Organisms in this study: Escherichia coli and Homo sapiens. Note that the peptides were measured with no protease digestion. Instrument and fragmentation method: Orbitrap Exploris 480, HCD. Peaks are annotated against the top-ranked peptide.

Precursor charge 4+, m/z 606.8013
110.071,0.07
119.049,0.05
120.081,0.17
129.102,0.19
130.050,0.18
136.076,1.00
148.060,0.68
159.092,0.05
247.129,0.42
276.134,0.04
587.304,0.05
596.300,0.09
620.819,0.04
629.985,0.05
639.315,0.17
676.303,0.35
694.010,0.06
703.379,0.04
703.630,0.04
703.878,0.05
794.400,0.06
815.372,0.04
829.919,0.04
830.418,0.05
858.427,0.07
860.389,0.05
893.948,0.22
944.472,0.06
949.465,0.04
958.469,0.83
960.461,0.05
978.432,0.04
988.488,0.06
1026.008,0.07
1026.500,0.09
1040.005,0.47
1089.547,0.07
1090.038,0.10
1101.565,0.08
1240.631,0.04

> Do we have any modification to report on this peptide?
None.

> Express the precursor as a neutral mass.
2423.176 Da, i.e. (m/z − 1.00728) × 4.

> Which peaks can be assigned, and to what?
136.076,imm Y
958.469,b17 2+
148.060,y1
1040.005,b18 2+
247.129,y2
676.303,b5
893.948,b16 2+
130.050,y1-H2O
120.081,imm F
639.315,b17 3+
596.300,b16 3+
1101.565,b9
858.427,b15 2+
988.488,b8
794.400,b13 2+
159.092,imm W
830.418,b14 2+ 13C
860.389,b7
949.465,b17-H2O 2+
829.919,b14 2+
276.134,b2

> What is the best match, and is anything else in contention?
FQERDPSKIKWGDAGAEYVVE (firm)

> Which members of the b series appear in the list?
b2, b5, b7, b8, b9, b13, b14, b15, b16, b17 and b18.

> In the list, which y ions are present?
y1 and y2.

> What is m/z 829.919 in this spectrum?
The annotation at m/z 829.919 is b14 2+, which stands for the first 14 residues (FQERDPSKIKWGDA), charge 2+.